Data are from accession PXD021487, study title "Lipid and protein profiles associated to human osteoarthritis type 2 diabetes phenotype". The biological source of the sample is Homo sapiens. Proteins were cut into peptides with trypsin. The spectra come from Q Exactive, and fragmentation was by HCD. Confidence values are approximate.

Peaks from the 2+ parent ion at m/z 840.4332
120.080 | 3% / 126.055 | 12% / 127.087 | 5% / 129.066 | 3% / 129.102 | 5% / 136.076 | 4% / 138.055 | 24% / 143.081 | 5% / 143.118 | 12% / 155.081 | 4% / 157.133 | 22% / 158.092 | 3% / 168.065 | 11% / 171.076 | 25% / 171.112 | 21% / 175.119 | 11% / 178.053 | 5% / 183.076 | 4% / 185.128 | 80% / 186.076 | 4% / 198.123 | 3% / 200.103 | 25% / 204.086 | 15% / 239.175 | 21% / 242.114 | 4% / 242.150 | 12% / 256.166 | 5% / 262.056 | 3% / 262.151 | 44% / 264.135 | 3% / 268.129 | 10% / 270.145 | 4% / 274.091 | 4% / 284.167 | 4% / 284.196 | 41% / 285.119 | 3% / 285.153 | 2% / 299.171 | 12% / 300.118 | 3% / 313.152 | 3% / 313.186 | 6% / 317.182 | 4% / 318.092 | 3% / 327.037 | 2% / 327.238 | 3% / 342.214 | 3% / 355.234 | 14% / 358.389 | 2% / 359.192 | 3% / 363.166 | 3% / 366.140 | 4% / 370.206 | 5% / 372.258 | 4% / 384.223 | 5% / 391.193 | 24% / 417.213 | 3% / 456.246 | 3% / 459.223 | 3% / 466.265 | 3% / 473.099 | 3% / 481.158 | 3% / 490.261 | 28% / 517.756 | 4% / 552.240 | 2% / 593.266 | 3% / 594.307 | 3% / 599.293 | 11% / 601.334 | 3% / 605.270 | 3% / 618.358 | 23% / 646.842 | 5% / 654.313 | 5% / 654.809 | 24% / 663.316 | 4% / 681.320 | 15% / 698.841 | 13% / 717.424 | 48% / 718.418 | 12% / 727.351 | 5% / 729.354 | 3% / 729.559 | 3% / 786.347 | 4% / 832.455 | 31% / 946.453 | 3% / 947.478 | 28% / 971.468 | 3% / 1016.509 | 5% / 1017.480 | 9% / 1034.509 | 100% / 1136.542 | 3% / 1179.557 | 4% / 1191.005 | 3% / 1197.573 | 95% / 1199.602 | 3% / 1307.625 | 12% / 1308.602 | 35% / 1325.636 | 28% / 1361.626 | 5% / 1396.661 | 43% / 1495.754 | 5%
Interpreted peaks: {"175.119": "y1", "262.151": "y2", "391.193": "y3", "490.261": "y4", "618.358": "y5", "717.424": "y6", "832.455": "y7", "947.478": "y8", "1034.509": "y9", "517.756": "y9^2", "1197.573": "y10", "599.293": "y10^2", "1325.636": "y11", "663.316": "y11^2", "1396.661": "y12", "698.841": "y12^2", "185.128": "b2", "284.196": "b3", "355.234": "b4", "158.092": "y1-NH3", "601.334": "y5-NH3", "1017.480": "y9-NH3", "1179.557": "y10-H2O", "1307.625": "y11-H2O", "1308.602": "y11-NH3", "654.313": "y11-H2O^2", "654.809": "y11-NH3^2", "466.265": "b5-NH3", "157.133": "a2", "327.238": "a4", "143.118": "AV-CO internal", "171.112": "AV internal", "200.103": "AQ internal", "242.150": "AVA internal", "299.171": "VAQ internal", "318.092": "SDD internal", "363.166": "AQY internal", "370.206": "AVAQ internal", "481.158": "YSDD internal", "136.076": "imm Y"}
What it could be:
- IAVAQYSDDVKVESR | 99%
PTMs: none
Chemical formula: C72H118N20O26
Calculated monoisotopic mass: 1678.8526 Da
Intensity explained: 73%
Bond coverage: 13 of 14
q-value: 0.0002
From protein: Collagen alpha-3(VI) chain (COL6A3, P12111)
Protein positions: 875-889
Taxon: Homo sapiens
Neutral mass: 1678.852 Da